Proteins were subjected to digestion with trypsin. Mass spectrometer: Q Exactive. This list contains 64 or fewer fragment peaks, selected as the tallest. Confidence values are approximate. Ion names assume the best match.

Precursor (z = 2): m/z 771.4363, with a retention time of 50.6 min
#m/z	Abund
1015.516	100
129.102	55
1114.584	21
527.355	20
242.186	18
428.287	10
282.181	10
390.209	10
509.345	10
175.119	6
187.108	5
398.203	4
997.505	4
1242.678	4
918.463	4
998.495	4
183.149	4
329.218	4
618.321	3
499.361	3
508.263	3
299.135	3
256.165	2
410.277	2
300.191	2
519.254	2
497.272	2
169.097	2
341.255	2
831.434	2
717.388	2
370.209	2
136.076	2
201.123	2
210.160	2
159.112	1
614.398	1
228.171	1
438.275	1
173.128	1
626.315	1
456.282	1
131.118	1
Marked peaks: 159.11 a2+, 169.10 b2-H2O+, 173.13 int. SL-CO, 175.12 y1+, 187.11 b2+, 201.12 int. SL, 228.17 int. KV, 242.19 int. LK, 282.18 b3-H2O+, 299.14 int. PSN, 300.19 b3+, 329.22 int. SLK, 341.26 int. LKV, 390.21 y4+, 398.20 int. VPSN, 410.28 b4-H2O+, 428.29 b4+, 497.27 int. PSNVV, 499.36 a5+, 508.26 y10++, 509.35 b5-H2O+, 519.25 y5+, 527.36 b5+, 618.32 y6+, 626.32 int. PSNVVE, 717.39 y7+, 831.43 y8+, 918.46 y9+, 997.51 y10-H2O+, 998.50 y10-NH3+, 1015.52 y10+, 1114.58 y11+, 1242.68 y12+
Call: VSLKVPSNVVEGSAR, confident, 99%
Chemical formula: C66H116N20O22; Monoisotopic mass: 1540.8573 Da; Error: +0.5 ppm; Bonds covered: 11 of 14; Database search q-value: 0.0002; Order taken from the database: V1-S2, G12-A14